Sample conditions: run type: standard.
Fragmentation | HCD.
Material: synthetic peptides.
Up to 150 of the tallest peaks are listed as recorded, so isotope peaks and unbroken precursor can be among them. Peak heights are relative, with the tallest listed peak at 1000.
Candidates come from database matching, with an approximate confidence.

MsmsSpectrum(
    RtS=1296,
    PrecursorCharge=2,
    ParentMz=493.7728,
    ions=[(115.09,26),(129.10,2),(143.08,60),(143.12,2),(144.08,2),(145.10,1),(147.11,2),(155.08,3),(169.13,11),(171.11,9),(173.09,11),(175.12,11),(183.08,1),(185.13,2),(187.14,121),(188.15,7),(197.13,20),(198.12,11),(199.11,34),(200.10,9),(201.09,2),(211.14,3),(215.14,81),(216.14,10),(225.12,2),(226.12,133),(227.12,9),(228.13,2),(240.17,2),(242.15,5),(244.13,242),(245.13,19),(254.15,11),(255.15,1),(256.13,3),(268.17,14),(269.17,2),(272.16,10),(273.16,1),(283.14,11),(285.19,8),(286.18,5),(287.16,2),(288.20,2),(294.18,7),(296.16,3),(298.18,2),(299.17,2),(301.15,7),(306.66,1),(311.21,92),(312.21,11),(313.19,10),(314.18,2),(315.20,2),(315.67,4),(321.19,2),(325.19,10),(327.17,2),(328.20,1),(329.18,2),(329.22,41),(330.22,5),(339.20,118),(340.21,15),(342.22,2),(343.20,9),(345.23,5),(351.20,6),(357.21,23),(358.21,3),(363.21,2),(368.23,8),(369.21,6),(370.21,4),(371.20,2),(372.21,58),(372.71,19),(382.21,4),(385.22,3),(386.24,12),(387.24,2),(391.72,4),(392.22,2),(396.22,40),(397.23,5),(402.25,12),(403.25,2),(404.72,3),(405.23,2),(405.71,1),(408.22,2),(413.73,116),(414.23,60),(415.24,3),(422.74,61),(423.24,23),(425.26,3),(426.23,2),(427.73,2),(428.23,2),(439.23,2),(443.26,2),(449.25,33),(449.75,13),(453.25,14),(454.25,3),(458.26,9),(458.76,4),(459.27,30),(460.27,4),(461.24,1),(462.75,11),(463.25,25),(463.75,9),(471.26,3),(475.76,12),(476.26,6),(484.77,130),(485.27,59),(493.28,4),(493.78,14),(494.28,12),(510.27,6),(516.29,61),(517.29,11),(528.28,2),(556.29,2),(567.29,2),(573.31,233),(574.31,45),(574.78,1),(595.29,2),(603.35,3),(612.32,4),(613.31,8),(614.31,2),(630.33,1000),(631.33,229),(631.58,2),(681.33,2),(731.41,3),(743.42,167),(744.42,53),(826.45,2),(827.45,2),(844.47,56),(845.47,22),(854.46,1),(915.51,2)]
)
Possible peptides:
1) AATLGGGGGGLR [99%]
Mods: none | Elemental formula: C40H71N15O14 | Precursor mass error: +0.6 ppm | Bond coverage: 11 of 11 | Precursor neutral mass: 985.531 Da
Explained peaks:
- 630.33: y8
- 244.13: b3
- 573.31: y7
- 631.33: y8 isotope
- 743.42: y9
- 226.12: b3-H2O
- 484.77: precursor-H2O^2+
- 187.14: int(TL-CO)
- 339.20: b4-H2O
- 413.73: y10-H2O^2+
- 215.14: int(TL)
- 516.29: y6
- 422.74: y10^2+
- 143.08: b2
- 414.23: y10-H2O^2+ isotope
- 485.27: precursor-H2O^2+ isotope
- 372.21: y9^2+
- 844.47: y10
- 744.42: y9 isotope
- 574.31: y7 isotope
- 329.22: a4
- 396.22: b5-H2O
- 449.25: y11-H2O^2+
- 459.27: y5
- 115.09: a2
- 357.21: b4
- 423.24: y10^2+ isotope
- 845.47: y10 isotope
- 197.13: int(TL-H2O)
- 245.13: b3 isotope
- 372.71: y9^2+ isotope
- 340.21: b4-H2O isotope
- 268.17: int(ATL-H2O)
- 453.25: b6-H2O
- 449.75: y11-H2O^2+ isotope
- 402.25: y4
- 254.15: int(TLG-H2O)
- 517.29: y6 isotope
- 175.12: y1
- 173.09: int(AT)
- 272.16: int(TLG)
- 216.14: a3
- 227.12: b3-H2O isotope
- 458.26: y11^2+
- 171.11: int(LG)
- 343.20: int(ATLG)
- 613.31: y8-NH3
- 188.15: int(TL-CO) isotope
- 510.27: b7-H2O
- 286.18: int(ATL)
- 397.23: b5-H2O isotope
- 345.23: y3
- 330.22: a4 isotope
- 315.67: y8^2+
- 460.27: y5 isotope
- 458.76: y11^2+ isotope
- 385.22: y4-NH3
- 471.26: b6
- 454.25: b6-H2O isotope
- 155.08: int(AT-H2O)
- 358.21: b4 isotope
- 143.12: int(LG-CO)
- 288.20: y2
- 567.29: b8-H2O
- 826.45: y10-H2O
- 528.28: b7
- 144.08: b2 isotope
- 329.18: int(TLGG)
- 614.31: y8-NH3 isotope
- 443.26: a6
- 915.51: y11
- 269.17: int(ATL-H2O) isotope
- 681.33: b10-H2O
- 827.45: y10-H2O isotope
- 556.29: y7-NH3
- 287.16: y7^2+
- 403.25: y4 isotope
- 228.13: int(LGG)
- 145.10: int(AT-CO)
- 255.15: int(TLG-H2O) isotope
- 273.16: int(TLG) isotope
- 328.20: y3-NH3